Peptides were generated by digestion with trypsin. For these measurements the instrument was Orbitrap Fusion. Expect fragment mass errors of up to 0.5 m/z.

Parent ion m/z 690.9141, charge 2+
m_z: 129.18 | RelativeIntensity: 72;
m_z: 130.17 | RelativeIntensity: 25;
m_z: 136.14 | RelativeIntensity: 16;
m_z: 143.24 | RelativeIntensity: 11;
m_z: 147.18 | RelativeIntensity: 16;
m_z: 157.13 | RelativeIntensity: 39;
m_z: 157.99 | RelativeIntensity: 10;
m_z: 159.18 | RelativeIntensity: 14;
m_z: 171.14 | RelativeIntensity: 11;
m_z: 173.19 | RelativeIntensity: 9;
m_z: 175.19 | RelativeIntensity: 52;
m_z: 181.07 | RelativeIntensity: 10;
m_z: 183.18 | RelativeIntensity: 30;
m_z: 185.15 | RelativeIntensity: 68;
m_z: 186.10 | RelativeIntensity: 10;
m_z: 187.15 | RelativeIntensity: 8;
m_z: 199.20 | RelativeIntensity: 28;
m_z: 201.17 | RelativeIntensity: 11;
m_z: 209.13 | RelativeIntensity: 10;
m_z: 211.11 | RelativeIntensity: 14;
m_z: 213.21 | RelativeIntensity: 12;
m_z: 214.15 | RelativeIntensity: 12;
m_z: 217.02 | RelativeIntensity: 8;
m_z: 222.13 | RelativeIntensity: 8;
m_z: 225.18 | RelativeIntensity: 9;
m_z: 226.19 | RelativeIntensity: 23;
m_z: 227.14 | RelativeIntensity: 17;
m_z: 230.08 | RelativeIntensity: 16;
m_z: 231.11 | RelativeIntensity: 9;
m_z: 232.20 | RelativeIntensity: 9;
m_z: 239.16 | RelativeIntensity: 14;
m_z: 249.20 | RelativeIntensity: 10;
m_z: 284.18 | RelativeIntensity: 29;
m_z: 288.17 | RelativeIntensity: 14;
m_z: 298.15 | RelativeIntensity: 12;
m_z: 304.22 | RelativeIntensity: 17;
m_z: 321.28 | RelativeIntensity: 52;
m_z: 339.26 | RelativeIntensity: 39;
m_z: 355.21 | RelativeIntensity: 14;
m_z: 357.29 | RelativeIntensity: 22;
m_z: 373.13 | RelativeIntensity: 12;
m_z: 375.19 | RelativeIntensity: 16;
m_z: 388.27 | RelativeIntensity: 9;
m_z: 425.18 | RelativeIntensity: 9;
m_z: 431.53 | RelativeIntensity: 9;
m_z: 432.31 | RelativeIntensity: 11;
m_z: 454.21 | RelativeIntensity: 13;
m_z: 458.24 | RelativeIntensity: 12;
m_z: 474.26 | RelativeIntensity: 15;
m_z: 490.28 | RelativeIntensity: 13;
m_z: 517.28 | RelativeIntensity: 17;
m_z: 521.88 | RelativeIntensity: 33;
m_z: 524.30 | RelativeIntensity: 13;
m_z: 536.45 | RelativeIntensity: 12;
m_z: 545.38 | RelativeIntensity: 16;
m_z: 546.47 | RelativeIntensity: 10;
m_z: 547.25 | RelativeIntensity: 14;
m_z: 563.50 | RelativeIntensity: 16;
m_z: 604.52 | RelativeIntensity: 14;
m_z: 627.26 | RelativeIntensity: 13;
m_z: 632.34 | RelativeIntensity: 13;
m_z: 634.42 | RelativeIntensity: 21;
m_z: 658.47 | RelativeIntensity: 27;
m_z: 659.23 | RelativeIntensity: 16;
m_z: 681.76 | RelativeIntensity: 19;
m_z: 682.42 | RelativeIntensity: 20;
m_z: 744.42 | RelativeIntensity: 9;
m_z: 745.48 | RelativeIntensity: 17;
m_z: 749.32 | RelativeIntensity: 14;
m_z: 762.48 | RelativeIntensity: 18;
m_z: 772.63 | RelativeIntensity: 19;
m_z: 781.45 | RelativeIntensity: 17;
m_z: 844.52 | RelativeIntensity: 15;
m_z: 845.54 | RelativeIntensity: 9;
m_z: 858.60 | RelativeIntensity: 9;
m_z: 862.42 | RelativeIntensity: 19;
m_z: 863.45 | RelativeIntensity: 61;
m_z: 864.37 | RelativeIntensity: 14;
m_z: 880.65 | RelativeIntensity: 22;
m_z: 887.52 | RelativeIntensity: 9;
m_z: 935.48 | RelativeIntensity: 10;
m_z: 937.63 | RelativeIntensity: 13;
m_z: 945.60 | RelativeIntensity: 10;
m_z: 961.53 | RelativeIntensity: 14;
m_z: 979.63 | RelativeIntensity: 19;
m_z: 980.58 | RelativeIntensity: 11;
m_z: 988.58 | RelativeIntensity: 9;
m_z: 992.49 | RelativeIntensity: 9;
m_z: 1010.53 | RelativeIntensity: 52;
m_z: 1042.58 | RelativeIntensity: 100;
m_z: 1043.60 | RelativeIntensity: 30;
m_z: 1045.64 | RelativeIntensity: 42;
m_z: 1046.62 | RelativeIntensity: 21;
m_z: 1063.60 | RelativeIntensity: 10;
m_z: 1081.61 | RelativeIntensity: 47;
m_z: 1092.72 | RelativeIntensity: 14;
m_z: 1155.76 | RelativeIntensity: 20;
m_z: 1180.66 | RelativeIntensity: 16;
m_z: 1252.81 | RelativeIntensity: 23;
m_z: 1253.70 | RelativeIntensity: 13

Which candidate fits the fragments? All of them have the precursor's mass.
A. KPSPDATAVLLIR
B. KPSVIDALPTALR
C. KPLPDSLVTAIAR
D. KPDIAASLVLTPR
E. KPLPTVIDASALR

The answer is E. The b and y ions that match come to 9 for A, 7 for B, 9 for C, 7 for D and 21 for E.

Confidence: 99%
Fragment annotation: 157.13 = y1-18 | 175.19 = y1 | 209.13 = b2-17 | 226.19 = b2 | 288.17 = y2 | 321.28 = b3-18 | 339.26 = b3 | 517.28 = y5 | 521.88 = y10^2+ | 632.34 = y6 | 745.48 = y7 | 844.52 = y8 | 845.54 = y8 13C | 945.60 = y9 | 1042.58 = y10 | 1043.60 = y10 13C | 1155.76 = y11 | 1252.81 = y12 | 1253.70 = y12 13C